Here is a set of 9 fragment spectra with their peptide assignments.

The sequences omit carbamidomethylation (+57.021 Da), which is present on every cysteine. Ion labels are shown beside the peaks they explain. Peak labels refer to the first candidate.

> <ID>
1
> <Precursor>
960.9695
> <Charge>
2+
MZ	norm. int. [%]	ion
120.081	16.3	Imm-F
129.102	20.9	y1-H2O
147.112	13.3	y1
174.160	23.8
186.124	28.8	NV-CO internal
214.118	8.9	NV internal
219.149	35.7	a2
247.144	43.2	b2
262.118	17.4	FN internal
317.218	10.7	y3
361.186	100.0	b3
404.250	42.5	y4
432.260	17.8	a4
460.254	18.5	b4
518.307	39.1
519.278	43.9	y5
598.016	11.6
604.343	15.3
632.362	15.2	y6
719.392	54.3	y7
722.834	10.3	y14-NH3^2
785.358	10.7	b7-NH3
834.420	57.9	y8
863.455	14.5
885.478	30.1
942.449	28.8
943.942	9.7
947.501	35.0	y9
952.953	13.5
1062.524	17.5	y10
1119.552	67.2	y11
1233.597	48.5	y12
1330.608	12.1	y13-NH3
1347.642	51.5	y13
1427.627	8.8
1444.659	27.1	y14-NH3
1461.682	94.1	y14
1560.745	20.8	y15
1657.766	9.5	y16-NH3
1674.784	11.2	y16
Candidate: VFNVNNNGDIDSIDSGLK (99%)
Modified residues: none
Formula: C81H129N23O31
Taxon: Candida parapsilosis
Neutral mass: 1919.924 Da

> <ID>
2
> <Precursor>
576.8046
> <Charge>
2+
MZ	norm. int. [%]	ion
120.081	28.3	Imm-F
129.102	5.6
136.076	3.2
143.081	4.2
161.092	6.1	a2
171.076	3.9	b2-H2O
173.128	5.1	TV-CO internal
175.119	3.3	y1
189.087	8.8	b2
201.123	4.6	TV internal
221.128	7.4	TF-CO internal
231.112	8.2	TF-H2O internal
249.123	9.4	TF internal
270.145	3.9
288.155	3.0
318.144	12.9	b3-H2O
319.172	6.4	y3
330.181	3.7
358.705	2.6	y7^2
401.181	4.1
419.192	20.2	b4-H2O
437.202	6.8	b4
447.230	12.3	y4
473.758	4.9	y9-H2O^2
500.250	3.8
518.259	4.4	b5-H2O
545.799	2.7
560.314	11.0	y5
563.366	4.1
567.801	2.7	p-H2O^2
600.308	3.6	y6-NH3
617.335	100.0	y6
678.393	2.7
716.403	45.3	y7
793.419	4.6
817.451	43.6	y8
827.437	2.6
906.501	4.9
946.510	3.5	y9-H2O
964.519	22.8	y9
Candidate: STFTVGLQSGR (99%)
Modified residues: none
Formula: C49H81N15O17
Taxon: Candida parapsilosis
Neutral mass: 1151.595 Da

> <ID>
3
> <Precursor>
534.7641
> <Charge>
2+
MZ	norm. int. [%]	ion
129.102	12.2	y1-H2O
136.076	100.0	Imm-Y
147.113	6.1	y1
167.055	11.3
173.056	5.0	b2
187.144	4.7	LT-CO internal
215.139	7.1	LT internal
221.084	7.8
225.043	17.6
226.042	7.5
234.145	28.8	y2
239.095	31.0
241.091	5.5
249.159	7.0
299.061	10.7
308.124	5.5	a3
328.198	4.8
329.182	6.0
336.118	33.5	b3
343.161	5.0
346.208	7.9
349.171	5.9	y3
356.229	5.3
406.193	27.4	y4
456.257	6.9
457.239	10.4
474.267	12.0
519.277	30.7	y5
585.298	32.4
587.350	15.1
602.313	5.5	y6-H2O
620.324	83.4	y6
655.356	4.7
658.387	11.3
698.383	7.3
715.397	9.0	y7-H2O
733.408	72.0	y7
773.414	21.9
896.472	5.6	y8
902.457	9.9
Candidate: DGYLTLGDSK (99%)
Modified residues: none
Formula: C46H73N11O18
Taxon: Candida parapsilosis
Neutral mass: 1067.514 Da

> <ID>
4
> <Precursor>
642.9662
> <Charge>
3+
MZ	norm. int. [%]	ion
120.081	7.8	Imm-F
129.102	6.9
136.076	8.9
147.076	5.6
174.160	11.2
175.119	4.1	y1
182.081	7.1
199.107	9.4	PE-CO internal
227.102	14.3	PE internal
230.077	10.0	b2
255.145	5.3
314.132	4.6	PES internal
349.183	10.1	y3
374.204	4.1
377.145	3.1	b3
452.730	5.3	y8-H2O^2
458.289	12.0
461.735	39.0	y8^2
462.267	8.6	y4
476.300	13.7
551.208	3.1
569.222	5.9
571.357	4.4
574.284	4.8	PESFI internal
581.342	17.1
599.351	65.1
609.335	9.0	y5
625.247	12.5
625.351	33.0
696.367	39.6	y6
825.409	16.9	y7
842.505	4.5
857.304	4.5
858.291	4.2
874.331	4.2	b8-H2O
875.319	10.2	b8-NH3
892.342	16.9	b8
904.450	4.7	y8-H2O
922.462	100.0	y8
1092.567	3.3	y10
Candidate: DNFNSEQGLPESFISSR (99%)
Modified residues: none
Formula: C82H123N23O31
Taxon: Candida parapsilosis
Neutral mass: 1925.877 Da

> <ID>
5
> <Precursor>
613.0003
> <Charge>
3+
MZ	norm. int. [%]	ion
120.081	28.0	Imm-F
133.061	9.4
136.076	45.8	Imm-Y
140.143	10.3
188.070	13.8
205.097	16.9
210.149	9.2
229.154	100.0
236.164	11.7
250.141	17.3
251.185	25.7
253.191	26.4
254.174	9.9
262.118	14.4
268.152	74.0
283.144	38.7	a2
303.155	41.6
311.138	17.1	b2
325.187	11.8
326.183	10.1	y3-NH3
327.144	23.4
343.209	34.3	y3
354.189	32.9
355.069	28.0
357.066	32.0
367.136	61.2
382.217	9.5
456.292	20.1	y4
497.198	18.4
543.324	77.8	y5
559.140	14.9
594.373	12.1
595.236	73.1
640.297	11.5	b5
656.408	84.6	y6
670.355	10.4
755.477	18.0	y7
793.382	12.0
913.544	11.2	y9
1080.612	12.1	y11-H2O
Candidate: YFTDIVNAGTVISIPAR (99%)
Modified residues: none
Formula: C84H133N21O25
Taxon: Candida parapsilosis
Neutral mass: 1835.979 Da

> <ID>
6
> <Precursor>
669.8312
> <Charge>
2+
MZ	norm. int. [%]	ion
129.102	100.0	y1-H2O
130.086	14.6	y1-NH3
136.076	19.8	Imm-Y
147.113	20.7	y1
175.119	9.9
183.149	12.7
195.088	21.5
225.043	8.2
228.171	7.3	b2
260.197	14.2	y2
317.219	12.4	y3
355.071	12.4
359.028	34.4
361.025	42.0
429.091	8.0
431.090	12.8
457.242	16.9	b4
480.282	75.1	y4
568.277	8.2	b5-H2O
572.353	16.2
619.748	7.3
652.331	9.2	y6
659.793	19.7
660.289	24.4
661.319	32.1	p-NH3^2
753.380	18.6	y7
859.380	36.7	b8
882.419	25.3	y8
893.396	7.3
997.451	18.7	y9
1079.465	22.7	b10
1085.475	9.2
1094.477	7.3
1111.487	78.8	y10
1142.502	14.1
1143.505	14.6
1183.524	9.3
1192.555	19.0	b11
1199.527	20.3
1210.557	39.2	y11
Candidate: KVNDETGDYGIK (99%)
Modified residues: none
Formula: C57H91N15O22
Taxon: Candida parapsilosis
Neutral mass: 1337.648 Da

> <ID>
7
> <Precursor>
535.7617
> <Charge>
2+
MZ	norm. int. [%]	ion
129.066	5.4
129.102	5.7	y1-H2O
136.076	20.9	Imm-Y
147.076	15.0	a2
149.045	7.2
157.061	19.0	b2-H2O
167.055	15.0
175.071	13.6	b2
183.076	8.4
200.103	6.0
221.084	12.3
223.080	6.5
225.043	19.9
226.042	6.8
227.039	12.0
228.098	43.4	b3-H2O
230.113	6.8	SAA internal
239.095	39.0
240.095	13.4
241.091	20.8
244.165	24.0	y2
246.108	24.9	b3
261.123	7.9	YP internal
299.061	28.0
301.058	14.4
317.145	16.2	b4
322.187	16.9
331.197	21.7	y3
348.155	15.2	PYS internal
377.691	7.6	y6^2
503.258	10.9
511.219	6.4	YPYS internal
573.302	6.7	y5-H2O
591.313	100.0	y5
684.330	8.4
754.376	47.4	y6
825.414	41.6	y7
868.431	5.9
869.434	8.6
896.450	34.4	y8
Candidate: SSAAYPYSPK (99%)
Modified residues: none
Formula: C49H71N11O16
Taxon: Candida parapsilosis
Neutral mass: 1069.509 Da

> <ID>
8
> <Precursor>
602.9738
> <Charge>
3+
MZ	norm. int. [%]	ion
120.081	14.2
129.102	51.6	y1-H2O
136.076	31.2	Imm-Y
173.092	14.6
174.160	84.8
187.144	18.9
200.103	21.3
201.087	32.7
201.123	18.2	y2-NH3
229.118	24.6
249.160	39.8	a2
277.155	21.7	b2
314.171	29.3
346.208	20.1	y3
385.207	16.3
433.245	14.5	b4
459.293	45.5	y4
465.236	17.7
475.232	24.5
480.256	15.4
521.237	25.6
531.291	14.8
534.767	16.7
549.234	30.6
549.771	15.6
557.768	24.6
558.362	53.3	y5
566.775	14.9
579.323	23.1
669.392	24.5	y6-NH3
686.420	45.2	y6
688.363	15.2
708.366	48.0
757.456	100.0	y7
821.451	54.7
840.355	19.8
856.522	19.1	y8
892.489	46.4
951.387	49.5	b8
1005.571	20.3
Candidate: LYGVDCDQVAQVLQAK (99%)
Modified residues: only the fixed ones
Formula: C78H127N21O26S
Taxon: Candida parapsilosis
Neutral mass: 1805.900 Da

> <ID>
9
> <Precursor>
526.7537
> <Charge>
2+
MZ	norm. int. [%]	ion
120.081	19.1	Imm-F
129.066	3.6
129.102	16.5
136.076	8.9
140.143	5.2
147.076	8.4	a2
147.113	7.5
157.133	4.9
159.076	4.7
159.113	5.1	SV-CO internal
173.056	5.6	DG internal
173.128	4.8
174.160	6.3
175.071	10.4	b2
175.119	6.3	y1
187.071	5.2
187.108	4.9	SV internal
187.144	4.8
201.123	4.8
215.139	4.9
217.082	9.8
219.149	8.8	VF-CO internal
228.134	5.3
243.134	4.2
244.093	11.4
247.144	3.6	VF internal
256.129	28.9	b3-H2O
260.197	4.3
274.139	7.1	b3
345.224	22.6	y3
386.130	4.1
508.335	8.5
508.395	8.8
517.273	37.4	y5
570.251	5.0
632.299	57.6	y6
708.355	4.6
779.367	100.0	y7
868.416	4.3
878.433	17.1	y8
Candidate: SSVFDGDLGR (99%)
Modified residues: none
Formula: C44H69N13O17
Taxon: Candida parapsilosis
Neutral mass: 1051.493 Da

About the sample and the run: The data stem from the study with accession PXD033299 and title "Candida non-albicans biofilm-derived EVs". The sample was taken from Lodderomyces parapsilosis CDC317. Recorded for this sample: strain: CDC 317 (ATCC MYA-4646); material: biofilm-derived extracellular vesicles; medium: RPMI 1640; time: 48 h biofilm; setting: biofilm in roller bottles, 37 °C. The sample was digested using trypsin. Acquisition instrument: Q Exactive.